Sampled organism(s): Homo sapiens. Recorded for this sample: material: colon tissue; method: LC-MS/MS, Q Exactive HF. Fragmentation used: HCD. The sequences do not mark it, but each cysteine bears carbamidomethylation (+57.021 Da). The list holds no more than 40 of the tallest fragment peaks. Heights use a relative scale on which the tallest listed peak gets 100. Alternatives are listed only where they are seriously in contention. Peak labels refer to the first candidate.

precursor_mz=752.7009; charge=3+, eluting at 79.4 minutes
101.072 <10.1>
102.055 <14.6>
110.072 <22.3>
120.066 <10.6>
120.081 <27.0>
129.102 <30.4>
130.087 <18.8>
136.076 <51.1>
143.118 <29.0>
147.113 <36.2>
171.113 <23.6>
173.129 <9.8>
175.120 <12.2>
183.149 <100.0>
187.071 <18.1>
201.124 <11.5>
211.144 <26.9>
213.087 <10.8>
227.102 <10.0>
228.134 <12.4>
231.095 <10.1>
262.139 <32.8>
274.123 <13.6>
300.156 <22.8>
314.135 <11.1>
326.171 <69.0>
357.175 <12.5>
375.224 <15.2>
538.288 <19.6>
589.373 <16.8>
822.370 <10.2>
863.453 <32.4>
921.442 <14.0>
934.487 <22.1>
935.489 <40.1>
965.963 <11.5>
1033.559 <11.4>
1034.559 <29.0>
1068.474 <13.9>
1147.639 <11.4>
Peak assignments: y1 = 147.113, y2 = 262.139, y3 = 375.224, y4 = 538.288, y7 = 863.453, y17^2+ = 965.963, b2 = 211.144, b3 = 326.171, y1-H2O = 129.102, y1-NH3 = 130.087, a2 = 183.149, int(DP) = 213.087, int(PE) = 227.102, int(DPT) = 314.135, imm. E = 102.055, imm. H = 110.072, imm. F = 120.081, imm. Y = 136.076
Best hit: PLDPTDLNGAHFDPEVYLDK [90%]
Mods: none | Elemental formula: C102H150N24O34 | Intensity explained: 60% | Protein match: Vacuolar protein sorting-associated protein 51 homolog (VPS51, Q9UID3) | Position in protein: 57-76 | Species: Homo sapiens | Measured neutral mass: 2255.081 Da
Apparently also in the isolation window: GIGELVSEEPFVVK, charge 2, m/z 751.91; its peaks: b2 = 171.113, b3 = 228.134, b4 = 357.175, y5 = 589.373, y8 = 934.487, y9 = 1033.559